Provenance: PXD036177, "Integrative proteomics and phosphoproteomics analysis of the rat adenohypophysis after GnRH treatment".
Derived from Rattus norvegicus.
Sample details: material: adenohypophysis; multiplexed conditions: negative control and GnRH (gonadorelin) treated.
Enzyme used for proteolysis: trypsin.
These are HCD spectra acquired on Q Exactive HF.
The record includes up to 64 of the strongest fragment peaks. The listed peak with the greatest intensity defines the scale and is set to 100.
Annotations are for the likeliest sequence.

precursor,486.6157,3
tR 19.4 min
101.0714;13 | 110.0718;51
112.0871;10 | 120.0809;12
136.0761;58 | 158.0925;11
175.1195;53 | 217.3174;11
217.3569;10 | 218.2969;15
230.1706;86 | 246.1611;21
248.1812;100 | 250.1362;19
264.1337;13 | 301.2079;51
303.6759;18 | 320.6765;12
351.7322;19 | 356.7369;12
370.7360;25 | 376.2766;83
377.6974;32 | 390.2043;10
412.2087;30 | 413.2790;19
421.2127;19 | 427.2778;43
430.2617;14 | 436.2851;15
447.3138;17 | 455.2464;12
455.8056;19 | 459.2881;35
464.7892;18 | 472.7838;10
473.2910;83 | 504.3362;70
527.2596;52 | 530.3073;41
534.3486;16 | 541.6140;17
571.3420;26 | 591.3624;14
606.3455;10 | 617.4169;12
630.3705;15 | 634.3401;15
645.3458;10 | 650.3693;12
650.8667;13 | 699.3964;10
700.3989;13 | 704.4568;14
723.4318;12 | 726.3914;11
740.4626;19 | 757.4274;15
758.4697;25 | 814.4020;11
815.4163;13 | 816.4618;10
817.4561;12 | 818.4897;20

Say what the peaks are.
y1 +K(+229.16) = 376.28, y2 +Q = 504.34, y3 +I = 617.42, y4 +S = 704.46, y5 +N = 818.49, b1 +(+229.16)-C(+57.02) = 390.20, b2 +H = 527.26, b2^2+ = 264.13, b3^2+ +L = 320.68, b4^2+ +N = 377.70, b5^2+ +S = 421.21, b5-H2O^2+ = 412.21, immonium Q = 101.07, immonium H = 110.07, tag ion = 230.17

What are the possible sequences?
(+229.16)-C(+57.02)HLNSIQK(+229.16)
P(correct): 0.99